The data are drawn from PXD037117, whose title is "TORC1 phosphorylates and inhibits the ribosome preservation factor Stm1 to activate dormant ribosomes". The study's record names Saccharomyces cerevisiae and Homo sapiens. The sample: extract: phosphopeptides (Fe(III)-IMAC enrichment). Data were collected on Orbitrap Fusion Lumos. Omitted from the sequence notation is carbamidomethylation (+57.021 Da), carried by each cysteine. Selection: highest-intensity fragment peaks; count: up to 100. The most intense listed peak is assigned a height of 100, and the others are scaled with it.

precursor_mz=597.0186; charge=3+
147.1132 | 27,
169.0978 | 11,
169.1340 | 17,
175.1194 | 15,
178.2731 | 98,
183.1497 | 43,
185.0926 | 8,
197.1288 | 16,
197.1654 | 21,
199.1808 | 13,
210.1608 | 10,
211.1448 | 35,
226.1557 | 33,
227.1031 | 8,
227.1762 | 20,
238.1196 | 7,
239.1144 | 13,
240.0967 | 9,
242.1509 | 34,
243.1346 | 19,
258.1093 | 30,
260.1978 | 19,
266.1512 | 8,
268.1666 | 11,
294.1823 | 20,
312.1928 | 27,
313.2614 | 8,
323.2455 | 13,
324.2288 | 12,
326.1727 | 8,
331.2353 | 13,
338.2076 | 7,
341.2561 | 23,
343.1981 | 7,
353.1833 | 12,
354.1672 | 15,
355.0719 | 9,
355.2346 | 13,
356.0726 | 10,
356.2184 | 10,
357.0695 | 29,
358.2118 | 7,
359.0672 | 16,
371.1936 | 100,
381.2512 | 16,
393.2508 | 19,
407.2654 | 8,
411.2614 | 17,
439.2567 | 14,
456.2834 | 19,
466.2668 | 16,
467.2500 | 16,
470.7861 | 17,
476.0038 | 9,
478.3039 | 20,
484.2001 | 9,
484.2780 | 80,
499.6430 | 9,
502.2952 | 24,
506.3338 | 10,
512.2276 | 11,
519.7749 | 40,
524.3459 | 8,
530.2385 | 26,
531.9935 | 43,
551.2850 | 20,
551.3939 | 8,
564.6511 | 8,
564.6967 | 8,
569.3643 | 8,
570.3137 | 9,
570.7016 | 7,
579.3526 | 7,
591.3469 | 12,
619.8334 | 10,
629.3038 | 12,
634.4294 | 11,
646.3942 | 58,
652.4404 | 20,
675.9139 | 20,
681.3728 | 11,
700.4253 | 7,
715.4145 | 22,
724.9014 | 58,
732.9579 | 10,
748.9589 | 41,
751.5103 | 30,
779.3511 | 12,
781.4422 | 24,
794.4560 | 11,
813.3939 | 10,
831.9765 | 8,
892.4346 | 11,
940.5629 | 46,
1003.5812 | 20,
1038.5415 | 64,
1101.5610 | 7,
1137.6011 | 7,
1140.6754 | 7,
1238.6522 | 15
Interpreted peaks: 147.1132 -> y1; 260.1978 -> y2; 331.2353 -> y3; 478.3039 -> y4; 646.3942 -> y6; 813.3939 -> y7; 1038.5415 -> y9; 519.7749 -> y9 2+; 1137.6011 -> y10; 1238.6522 -> y11; 619.8334 -> y11 2+; 724.9014 -> y13 2+; 781.4422 -> y14 2+; 341.2561 -> b3; 551.3939 -> b5; 652.4404 -> b6; 751.5103 -> b7; 715.4145 -> y7-H3PO4; 358.2118 -> y7-H3PO4 2+; 940.5629 -> y9-H3PO4; 470.7861 -> y9-H3PO4 2+; 1140.6754 -> y11-H3PO4; 675.9139 -> y13-H3PO4 2+; 210.1608 -> b2-H2O; 211.1448 -> b2-NH3; 323.2455 -> b3-H2O; 324.2288 -> b3-NH3; 634.4294 -> b6-H2O; 313.2614 -> a3; 591.3469 -> p-NH3 3+; 294.1823 -> internal PIT-H2O; 312.1928 -> internal PIT; 411.2614 -> internal PITV
Ranked matches:
* KVLPITVPKS[Phospho]PAFALK (confidence 99%)
Share of listed intensity explained: 37%; Measured neutral mass: 1788.034 Da; Order not shown by the fragments: K1-V2, P4-I5, P8-K9, P11-A12